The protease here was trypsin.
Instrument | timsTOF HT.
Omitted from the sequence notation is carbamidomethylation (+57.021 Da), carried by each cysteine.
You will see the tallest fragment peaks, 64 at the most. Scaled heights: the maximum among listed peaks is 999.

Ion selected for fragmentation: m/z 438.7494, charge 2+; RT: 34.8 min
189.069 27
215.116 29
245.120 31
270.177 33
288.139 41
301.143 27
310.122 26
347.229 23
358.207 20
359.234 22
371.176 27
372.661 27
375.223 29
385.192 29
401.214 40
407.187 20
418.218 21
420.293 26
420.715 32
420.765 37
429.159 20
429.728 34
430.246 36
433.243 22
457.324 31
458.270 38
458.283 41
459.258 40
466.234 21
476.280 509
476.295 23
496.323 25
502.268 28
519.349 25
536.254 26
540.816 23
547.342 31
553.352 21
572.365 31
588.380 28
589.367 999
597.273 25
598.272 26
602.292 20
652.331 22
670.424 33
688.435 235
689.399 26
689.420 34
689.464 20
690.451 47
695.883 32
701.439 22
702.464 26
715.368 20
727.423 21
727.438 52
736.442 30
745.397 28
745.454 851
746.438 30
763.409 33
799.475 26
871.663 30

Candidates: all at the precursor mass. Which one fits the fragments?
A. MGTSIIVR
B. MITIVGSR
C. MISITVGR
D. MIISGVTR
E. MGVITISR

E fits best. Matched b and y ions per candidate: 3 for A, 2 for B, 1 for C, 2 for D and 7 for E.

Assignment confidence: confident, 99%
Peak annotations:
  189.069 b2
  245.120 y2-NH3
  288.139 b3
  358.207 y3-NH3
  458.270 y4-H2O
  459.258 y4-NH3
  476.280 y4
  502.268 b5
  589.367 y5
  670.424 y6-H2O
  688.435 y6
  727.438 y7-H2O
  745.454 y7